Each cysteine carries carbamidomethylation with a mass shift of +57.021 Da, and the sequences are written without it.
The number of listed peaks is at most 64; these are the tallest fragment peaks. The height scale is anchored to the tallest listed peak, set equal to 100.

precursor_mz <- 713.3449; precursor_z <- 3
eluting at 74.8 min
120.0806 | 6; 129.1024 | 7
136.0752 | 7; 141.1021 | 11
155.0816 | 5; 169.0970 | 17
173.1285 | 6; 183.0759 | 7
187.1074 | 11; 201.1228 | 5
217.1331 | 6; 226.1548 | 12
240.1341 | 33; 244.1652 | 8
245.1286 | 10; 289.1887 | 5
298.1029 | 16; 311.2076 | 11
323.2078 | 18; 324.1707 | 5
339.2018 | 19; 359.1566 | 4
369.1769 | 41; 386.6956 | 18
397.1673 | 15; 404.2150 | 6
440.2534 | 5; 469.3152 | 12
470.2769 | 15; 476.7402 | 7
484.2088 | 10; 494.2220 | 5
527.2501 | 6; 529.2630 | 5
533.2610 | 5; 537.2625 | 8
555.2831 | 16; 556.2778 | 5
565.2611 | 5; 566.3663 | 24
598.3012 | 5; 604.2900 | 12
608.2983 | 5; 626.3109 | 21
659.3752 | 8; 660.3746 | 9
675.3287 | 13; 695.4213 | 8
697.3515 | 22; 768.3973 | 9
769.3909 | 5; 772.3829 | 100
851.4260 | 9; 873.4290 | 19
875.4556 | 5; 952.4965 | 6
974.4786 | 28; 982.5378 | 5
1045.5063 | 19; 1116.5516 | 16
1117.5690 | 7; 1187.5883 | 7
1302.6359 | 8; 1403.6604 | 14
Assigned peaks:
y1-H2O	129.10
PA-CO internal	141.10
a2	155.08
PA internal	169.10
b2	183.08
y2-NH3	201.12
PAA internal	240.13
y3	289.19
b3	298.10
VPAA internal	339.20
TDAA internal	359.16
a4	369.18
y8++	386.70
b4	397.17
y4	404.22
b5	494.22
y5	533.26
a6	537.26
b6	565.26
y6	604.29
y7	675.33
y8	772.38
y9	873.43
y10	974.48
y11	1045.51
y12	1116.55
y13	1187.59
y15	1403.66
Leading candidate: [-17.0265]-QADVPAAVTDAAATTPAAEDAAK
Reliability: 99%
Precursor mass error: -2.2 ppm; Backbone bonds with an ion: 17 of 22; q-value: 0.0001; Source protein: Neuromodulin (Gap43, P07936); Residues: 158-180

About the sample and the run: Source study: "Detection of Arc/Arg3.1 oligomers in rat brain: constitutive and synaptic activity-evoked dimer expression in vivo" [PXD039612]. Sample from Rattus norvegicus. Digestion was done with trypsin. Mass spectrometer Orbitrap Exploris 480, fragmentation HCD.